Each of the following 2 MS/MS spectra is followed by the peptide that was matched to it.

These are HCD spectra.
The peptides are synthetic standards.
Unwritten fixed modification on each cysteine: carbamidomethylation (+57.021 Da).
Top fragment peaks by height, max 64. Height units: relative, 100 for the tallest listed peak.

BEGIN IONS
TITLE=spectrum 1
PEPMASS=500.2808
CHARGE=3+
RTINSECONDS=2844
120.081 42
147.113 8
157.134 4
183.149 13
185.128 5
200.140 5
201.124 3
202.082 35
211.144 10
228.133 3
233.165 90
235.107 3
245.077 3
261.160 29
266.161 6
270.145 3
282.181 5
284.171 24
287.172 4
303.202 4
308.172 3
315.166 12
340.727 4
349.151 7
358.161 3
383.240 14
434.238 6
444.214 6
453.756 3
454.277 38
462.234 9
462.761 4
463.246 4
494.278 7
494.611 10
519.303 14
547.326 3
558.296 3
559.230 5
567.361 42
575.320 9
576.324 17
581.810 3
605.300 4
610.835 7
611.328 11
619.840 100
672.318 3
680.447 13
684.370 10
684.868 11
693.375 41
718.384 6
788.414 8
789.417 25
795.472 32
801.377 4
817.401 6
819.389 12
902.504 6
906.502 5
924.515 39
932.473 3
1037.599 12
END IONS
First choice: LFSNIEDILAVHK
ID confidence: confident
Close rivals: none
PTMs: none; Calculated mass: 1497.8191 Da; Precursor mass error: +1.0 ppm; Explained intensity: 87%; Cleavages seen: 12 of 12; Precursor neutral mass: 1497.821 Da
Interpreted peaks: {"120.081": "imm. F", "147.113": "y1", "157.134": "internal-LA-CO", "185.128": "internal-LA", "200.140": "internal-NI-CO", "202.082": "internal-SN", "228.133": "internal-NI", "233.165": "a2", "235.107": "internal-FS", "245.077": "internal-ED", "261.160": "b2", "266.161": "y2-H2O", "284.171": "y2", "308.172": "internal-AVH", "315.166": "internal-SNI", "340.727": "y6(2+)", "349.151": "internal-FSN", "358.161": "internal-IED", "383.240": "y3", "434.238": "a4", "453.756": "y8-H2O(2+)", "454.277": "y4", "462.234": "b4", "462.761": "y8(2+)", "494.278": "precursor-H2O(3+)", "494.611": "precursor-H2O(3+) 13C", "519.303": "y9(2+)", "547.326": "a5", "558.296": "b5-NH3", "567.361": "y5", "575.320": "b5", "576.324": "y10(2+)", "610.835": "y11-H2O(2+)", "611.328": "y11-NH3(2+)", "619.840": "y11(2+)", "680.447": "y6", "684.370": "y12-H2O(2+)", "684.868": "y12-H2O(2+) 13C", "693.375": "y12(2+)", "795.472": "y7", "801.377": "b7-H2O", "819.389": "b7", "906.502": "y8-H2O", "924.515": "y8", "932.473": "b8", "1037.599": "y9"}

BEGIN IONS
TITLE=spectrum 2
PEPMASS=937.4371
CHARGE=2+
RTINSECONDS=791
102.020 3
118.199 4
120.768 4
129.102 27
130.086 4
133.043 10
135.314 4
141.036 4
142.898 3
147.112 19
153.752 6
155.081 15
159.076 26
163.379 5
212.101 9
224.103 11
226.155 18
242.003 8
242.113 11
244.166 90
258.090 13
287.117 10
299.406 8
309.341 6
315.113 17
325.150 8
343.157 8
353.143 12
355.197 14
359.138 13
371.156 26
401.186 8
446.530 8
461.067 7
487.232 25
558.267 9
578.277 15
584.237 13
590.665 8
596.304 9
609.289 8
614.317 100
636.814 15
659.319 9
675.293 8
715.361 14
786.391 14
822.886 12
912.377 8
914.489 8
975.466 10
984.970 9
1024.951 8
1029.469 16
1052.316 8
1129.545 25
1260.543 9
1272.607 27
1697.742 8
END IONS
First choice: TGAGGGGGSPCTKATPGSEPK
ID confidence: fairly confident
Close rivals: none
PTMs: only the fixed ones; Calculated mass: 1872.8636 Da; Precursor mass error: -2.1 ppm; Explained intensity: 69%; Cleavages seen: 9 of 20; Precursor neutral mass: 1872.860 Da
Interpreted peaks: {"129.102": "y1-H2O", "130.086": "y1-NH3", "133.043": "imm. C(cam)", "147.112": "y1", "155.081": "internal-PG", "159.076": "b2", "212.101": "b3-H2O", "224.103": "internal-GSP-H2O", "226.155": "y2-H2O", "242.113": "internal-GSP", "244.166": "y2", "258.090": "internal-PC", "343.157": "internal-TPGS", "355.197": "y3-H2O", "359.138": "internal-PCT", "371.156": "internal-PGSE", "487.232": "internal-PCTK", "558.267": "internal-PCTKA", "584.237": "b9-H2O", "596.304": "y6-H2O", "614.317": "y6", "636.814": "y12(2+)", "659.319": "internal-PCTKAT", "715.361": "y7", "786.391": "y8", "822.886": "y18(2+)", "914.489": "y9", "1260.543": "b15", "1272.607": "y12"}